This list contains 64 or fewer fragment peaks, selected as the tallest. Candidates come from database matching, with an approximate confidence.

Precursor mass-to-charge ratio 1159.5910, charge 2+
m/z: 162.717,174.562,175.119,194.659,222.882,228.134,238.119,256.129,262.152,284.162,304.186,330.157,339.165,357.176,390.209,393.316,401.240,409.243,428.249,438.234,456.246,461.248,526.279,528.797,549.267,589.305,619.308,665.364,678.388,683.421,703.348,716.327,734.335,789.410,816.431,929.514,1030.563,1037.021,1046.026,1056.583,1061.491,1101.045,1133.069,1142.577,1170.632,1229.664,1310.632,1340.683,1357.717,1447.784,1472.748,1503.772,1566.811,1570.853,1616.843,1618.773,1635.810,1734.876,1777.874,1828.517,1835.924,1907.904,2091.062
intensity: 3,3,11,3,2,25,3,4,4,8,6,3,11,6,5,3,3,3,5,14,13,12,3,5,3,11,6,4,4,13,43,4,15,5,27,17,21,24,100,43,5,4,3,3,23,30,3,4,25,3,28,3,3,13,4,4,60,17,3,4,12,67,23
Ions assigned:
m/z 175.119: y1 +R
m/z 262.152: y2 +S
m/z 390.209: y3 +Q
m/z 461.248: y4 +A
m/z 589.305: y5 +Q
m/z 703.348: y6 +N
m/z 816.431: y7 +I
m/z 929.514: y8 +L
m/z 1030.563: y9 +T
m/z 1229.664: y11 +AQ
m/z 1357.717: y12 +Q
m/z 1472.748: y13 +D
m/z 1635.810: y14 +Y
m/z 1734.876: y15 +V
m/z 1835.924: y16 +T
m/z 2091.062: y19 +PGT
m/z 1046.026: y19^2
m/z 228.134: b2 +VQ
m/z 1340.683: y12-17
m/z 1618.773: y14-17
m/z 1037.021: y19-18^2
m/z 1101.045: y20-18^2
m/z 665.364: b7-18
m/z 238.119: int. PGT-18
m/z 256.129: int. PGT
m/z 357.176: int. PGTT
m/z 456.246: int. PGTTV
m/z 619.308: int. PGTTVY
Match: VQPGTTVYDQAQTLINQAQSR (confidence 0.99)
PTMs: none
Theoretical neutral mass: 2317.1662 Da
Error: +0.5 ppm
Matched intensity: 64%
From protein: Slr0818 protein (slr0818, P74054)
Position in protein: 427-447
Protein's organism: Synechocystis sp.
Precursor neutral mass: 2317.167 Da
Order not fixed by the main ion series: V1-Q2, P3-T5, A11-Q12

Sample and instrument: The biological source of the sample is Synechocystis sp. PCC 6803 substr. GT-I. Experimental condition: strain: PCC 6803 substrain GT-I; material: cells; medium: BG-11; setting: turbidostat photobioreactor, artificial day-night light regime, 7% CO2. Protease for the digest: trypsin. For these measurements the instrument was Q Exactive HF and fragmentation was done by HCD.